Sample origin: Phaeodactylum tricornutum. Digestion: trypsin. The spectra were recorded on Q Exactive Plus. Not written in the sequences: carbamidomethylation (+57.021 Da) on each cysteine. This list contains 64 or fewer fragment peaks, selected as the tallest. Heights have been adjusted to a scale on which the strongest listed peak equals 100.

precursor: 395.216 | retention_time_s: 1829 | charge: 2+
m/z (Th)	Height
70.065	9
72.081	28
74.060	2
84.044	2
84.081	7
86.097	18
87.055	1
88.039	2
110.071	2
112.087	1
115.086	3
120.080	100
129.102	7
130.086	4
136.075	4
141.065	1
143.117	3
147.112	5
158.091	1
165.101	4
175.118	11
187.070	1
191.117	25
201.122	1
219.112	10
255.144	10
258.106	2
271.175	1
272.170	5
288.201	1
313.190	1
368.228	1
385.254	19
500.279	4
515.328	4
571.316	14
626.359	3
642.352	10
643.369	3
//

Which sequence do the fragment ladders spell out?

For the precursor at m/z 395.216 in charge state 2+, the neutral mass is 788.417 Da.

Beginning at water plus a proton (19.018), read the y ions from the C-terminus:
y1 175.118: +156.100 = R
y2 272.170: +97.052 = P
y3 385.254: +113.084 = L/I
y4 500.279: +115.025 = D
y5 571.316: +71.037 = A
y6 642.352: +71.036 = A
Last y -> MH+ (whole peptide): 147.07 = F

Peptide: FAADLPR | calculated mass: 788.418 Da. Telling L from I takes more than these masses.

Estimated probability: 99%
Fragment matches: 70.065 immonium P, 86.097 immonium L/I, 88.039 immonium D, 112.087 immonium R-NH3, 120.080 immonium F, 158.091 y(1)-NH3, 175.118 y(1), 187.070 internal-AD, 191.117 a(2), 219.112 b(2), 255.144 y(2)-NH3, 258.106 internal-AAD, 272.170 y(2), 368.228 y(3)-NH3, 385.254 y(3), 500.279 y(4), 571.316 y(5), 642.352 y(6)